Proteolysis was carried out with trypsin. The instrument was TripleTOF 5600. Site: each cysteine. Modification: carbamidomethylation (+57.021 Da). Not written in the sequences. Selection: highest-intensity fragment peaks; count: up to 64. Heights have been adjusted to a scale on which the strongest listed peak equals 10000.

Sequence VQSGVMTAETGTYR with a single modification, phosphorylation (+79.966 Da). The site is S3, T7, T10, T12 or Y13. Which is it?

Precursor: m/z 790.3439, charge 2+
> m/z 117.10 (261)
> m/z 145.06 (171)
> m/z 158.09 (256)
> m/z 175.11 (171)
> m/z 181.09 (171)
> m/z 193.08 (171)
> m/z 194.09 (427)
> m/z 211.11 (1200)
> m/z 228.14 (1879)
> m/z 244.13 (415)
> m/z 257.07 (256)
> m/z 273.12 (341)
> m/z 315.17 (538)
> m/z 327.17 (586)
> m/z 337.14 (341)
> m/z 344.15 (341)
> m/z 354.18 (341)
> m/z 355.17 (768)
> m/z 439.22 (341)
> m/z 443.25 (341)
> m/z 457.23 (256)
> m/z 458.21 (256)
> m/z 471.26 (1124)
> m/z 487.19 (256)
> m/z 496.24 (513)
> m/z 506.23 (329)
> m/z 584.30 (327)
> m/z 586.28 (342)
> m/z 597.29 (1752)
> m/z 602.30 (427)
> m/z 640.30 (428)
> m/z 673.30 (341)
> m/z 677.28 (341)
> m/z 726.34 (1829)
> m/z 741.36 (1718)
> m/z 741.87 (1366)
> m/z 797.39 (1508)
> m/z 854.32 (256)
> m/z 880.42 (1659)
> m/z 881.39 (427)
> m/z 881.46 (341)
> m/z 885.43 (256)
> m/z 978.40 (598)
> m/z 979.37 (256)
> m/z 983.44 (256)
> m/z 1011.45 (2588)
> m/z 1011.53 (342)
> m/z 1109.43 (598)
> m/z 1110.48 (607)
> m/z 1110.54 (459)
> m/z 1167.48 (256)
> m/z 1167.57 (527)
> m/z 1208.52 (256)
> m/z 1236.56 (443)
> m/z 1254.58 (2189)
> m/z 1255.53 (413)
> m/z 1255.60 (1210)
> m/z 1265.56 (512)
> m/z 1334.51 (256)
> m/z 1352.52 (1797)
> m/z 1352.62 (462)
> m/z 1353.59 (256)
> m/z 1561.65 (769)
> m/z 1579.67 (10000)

The peptide is VQSGVMT(ph)AETGTYR, with the modification on T7. With the modification on T7 there is a fit to y5 at 597.29, y6 at 726.34 and y7 at 797.39; with it on T10 there is not. T7, not S3, is consistent with b5 at 471.26, y8 at 978.40 and y9 at 1109.43. T7 accounts for y5 at 597.29, y6 at 726.34 and y7 at 797.39, which T12 cannot do.

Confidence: secure
Explained peaks: 211.11 -> b2-NH3, 228.14 -> b2, 273.12 -> int. QSG, 354.18 -> b4-H2O, 355.17 -> b4-NH3, 471.26 -> b5, 496.24 -> y4, 506.23 -> y9-H3PO4++, 584.30 -> b6-H2O, 597.29 -> y5, 602.30 -> b6, 726.34 -> y6, 741.36 -> precursor-H3PO4++, 797.39 -> y7, 880.42 -> y8-H3PO4, 885.43 -> b9-H3PO4, 978.40 -> y8, 1011.45 -> y9-H3PO4, 1109.43 -> y9, 1110.54 -> y10-H3PO4, 1208.52 -> y10, 1254.58 -> y12-H3PO4